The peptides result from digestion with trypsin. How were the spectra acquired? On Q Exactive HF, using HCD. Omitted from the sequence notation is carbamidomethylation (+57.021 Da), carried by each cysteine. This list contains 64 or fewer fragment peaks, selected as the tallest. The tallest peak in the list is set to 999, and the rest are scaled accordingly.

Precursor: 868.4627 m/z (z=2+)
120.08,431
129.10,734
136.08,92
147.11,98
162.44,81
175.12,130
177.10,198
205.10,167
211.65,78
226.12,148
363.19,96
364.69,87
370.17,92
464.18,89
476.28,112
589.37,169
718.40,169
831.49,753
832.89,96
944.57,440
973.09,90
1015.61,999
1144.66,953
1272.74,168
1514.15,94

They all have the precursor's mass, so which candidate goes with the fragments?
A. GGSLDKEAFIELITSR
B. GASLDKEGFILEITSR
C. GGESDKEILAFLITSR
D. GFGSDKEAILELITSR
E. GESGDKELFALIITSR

Select D (GFGSDKEAILELITSR). How many b and y ions does each candidate match? 6 for A, 5 for B, 4 for C, 12 for D and 4 for E.

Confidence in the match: confident
Assignments: 175.12: y1; 363.19: y3; 476.28: y4; 589.37: y5; 718.40: y6; 831.49: y7; 944.57: y8; 1015.61: y9; 1144.66: y10; 1272.74: y11; 205.10: b2; 464.18: b5; 177.10: a2; 120.08: F immonium